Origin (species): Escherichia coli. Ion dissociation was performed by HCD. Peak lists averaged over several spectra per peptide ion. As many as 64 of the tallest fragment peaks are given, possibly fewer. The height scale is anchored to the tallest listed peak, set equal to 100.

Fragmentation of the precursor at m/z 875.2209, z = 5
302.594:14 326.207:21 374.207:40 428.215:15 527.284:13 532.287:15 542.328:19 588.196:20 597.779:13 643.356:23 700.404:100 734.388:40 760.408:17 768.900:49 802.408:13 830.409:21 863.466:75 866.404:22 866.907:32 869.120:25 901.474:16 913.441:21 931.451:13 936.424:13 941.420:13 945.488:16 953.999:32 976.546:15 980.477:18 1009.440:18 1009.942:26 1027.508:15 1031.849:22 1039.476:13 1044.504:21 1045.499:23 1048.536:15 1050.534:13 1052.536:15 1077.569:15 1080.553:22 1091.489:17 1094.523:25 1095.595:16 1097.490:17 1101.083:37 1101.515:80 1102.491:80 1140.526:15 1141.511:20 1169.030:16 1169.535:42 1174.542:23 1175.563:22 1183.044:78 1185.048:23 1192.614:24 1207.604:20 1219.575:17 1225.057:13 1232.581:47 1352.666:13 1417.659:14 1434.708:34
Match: ALSQFMLDLHTEQHGYSEN[+0.9840]YVPYLVN[+0.9840]QDTLYGTGQLPK
Estimated probability: 50%
Other possibilities: ALSQ[+0.9840]FMLDLHTEQHGYSEN[+0.9840]YVPYLVNQDTLYGTGQLPK, probability 20%; ALSQFMLDLHTEQ[+0.9840]HGYSEN[+0.9840]YVPYLVNQDTLYGTGQLPK, probability 15%; ALSQFMLDLHTEQHGYSENYVPYLVN[+0.9840]Q[+0.9840]DTLYGTGQLPK, probability 5%
These differ only in where the modification sits.
Assigned peaks (first sequence):
542.33	y5
643.36	y6
700.40	y7
863.47	y8
976.55	y9
1077.57	y10
1192.61	y11
1207.60	y21^2
936.42	b16^2
1044.50	b18^2
1175.56	y11-NH3
1417.66	y13-H2O
945.49	y17-H2O^2
1352.67	y24-NH3^2
1174.54	b20-H2O^2
374.21	PYL internal